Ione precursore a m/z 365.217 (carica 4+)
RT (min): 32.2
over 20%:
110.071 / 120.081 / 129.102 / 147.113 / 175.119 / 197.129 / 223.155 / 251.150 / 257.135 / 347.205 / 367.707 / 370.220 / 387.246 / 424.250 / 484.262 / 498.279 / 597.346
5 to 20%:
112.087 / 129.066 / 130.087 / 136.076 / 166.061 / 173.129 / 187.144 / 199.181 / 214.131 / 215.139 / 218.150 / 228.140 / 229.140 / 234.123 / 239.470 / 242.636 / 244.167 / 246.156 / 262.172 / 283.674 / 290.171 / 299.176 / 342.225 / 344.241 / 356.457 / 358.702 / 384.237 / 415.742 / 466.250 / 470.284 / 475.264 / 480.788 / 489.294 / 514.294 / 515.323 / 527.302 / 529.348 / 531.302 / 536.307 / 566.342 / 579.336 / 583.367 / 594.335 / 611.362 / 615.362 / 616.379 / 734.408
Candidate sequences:
  [+43.0058]-GRLQILHIHTAR: fair
Observed mass: 1456.839 Da
Identified fragments: 175.119 y1 | 246.156 y2 | 347.205 y3 | 484.262 y4 | 242.636 y4 2+ | 597.346 y5 | 299.176 y5 2+ | 734.408 y6 | 367.707 y6 2+ | 424.250 y7 2+ | 480.788 y8 2+ | 257.135 b2 | 370.220 b3 | 498.279 b4 | 611.362 b5 | 466.250 y4-H2O | 234.123 y4-NH3 2+ | 579.336 y5-H2O | 290.171 y5-H2O 2+ | 358.702 y6-H2O 2+ | 536.307 y9-NH3 2+ | 594.335 b5-NH3 | 229.140 a2 | 342.225 a3 | 470.284 a4 | 583.367 a5 | 223.155 int LH-CO | 251.150 int LH | 110.071 H immonium | 112.087 R-NH3 immonium

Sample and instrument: Species listed for the study: Homo sapiens and Mus musculus. Experimental condition: strain: C57BL/6; material: cerebellum; genotype: Sacs knockout; extract: whole tissue lysate (8 M urea); method: Orbitrap Exploris 480. enzyme=trypsin. Fragmented by HCD.